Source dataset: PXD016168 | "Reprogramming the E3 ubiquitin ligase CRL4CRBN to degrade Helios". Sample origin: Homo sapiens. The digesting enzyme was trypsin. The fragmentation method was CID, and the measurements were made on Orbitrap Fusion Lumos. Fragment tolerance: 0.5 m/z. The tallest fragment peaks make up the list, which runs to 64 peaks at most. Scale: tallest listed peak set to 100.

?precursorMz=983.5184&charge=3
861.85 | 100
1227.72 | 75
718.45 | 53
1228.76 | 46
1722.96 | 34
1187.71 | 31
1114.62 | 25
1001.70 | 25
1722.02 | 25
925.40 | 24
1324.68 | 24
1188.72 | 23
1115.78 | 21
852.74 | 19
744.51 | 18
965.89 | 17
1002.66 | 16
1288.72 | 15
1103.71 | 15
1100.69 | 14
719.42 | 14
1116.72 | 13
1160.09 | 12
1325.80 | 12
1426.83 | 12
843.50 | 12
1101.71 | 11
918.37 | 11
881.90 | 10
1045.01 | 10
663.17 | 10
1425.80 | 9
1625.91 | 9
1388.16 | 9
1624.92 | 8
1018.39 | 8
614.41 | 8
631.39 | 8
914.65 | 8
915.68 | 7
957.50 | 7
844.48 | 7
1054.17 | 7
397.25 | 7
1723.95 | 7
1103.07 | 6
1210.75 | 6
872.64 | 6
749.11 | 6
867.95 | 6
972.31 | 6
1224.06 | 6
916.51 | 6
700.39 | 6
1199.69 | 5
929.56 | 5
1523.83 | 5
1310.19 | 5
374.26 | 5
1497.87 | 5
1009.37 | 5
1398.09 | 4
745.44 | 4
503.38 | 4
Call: [TMT6plex]-TGTTQPNGQIPQATHSVSAVLQEAQR
Posterior probability: 99%
PTMs: a TMT 6/10/11-plex tag on the N-terminus
Chemical formula: C121[13C]4H207N38[15N]O43
Calculated mass: 2947.5315 Da
Precursor error: +0.7 ppm
Intensity explained: 78%
Bonds covered: 16 of 25
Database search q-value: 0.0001
Protein match: Amyloid beta A4 precursor protein-binding family B member 1-interacting protein (APBB1IP, Q7Z5R6)
Species: Homo sapiens
Measured neutral mass: 2947.533 Da
Fragment assignments: 374.26: y3, 503.38: y4, 631.39: y5, 663.17: y12^2+ or b11^2+, 700.39: b5-18, 718.45: b5, 719.42: b5 isotope, 744.51: y6, 745.44: y6 isotope, 749.11: y14^2+, 843.50: y7, 844.48: y7 isotope, 852.74: y16-18^2+, 861.85: y16^2+, 872.64: b15-18^2+, 881.90: b15^2+, 914.65: y8, 918.37: y17^2+, 925.40: b16^2+, 929.56: b7, 965.89: b17-18^2+ or b17-17^2+, 1001.70: y9, 1002.66: y9 isotope, 1045.01: b19-18^2+ or b19-17^2+, 1100.69: y10, 1101.71: y10 isotope, 1103.07: b20^2+, 1114.62: b9, 1115.78: b9 isotope, 1160.09: b21^2+, 1187.71: y11, 1188.72: y11 isotope, 1199.69: a10, 1210.75: b10-17, 1227.72: b10, 1228.76: b10 isotope, 1324.68: y12 or b11, 1388.16: b25^2+, 1425.80: y13, 1523.83: b13, 1722.02: y16